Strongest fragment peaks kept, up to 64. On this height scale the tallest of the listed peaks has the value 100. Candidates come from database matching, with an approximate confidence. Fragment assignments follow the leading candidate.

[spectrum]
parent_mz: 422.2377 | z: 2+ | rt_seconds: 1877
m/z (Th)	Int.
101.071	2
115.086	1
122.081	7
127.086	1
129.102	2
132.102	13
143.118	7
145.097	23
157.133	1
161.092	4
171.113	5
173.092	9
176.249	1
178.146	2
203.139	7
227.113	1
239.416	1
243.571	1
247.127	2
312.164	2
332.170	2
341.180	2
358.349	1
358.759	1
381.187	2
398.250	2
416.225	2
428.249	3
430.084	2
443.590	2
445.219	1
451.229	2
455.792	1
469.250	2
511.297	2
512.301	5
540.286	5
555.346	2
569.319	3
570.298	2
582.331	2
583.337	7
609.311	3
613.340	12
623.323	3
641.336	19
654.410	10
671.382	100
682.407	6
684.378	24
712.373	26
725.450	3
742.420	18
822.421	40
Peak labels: 671.382 (y7) | 712.373 (b8) | 684.378 (a8) | 145.097 (a2) | 641.336 (b7) | 742.420 (y8) | 132.102 (y1) | 613.340 (a7) | 173.092 (b2) | 203.139 (y2) | 623.323 (b7-H2O) | 428.249 (y5) | 570.298 (b6) | 416.225 (b4) | 312.164 (b3-NH3)
Possible identities:
  TARSGPAAL | 0.95
Mods: none
Elemental formula: C35H62N12O12
Monoisotopic mass: 842.4610 Da
Intensity explained: 64%
Bonds covered: 6 of 8
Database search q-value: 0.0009
Protein: Leukotriene B4 receptor 1 (LTB4R, Q15722)
Position in protein: 324-332
Protein's organism: Homo sapiens
Residues whose order the peaks leave open: R3-S4, G5-P6

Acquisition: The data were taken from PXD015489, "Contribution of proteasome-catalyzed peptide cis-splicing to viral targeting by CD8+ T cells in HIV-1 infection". The biological source of the sample is Homo sapiens. The sample: strain: CD4.221 HLA-C*03:03 transfectant; material: B cell line cells; treatment: HIV-1 NL4-3 infection; extract: HLA class I-bound peptides (W6/32 immunoprecipitation). Take into account that no protease digestion was applied to these peptides. Acquired on Orbitrap Fusion Lumos.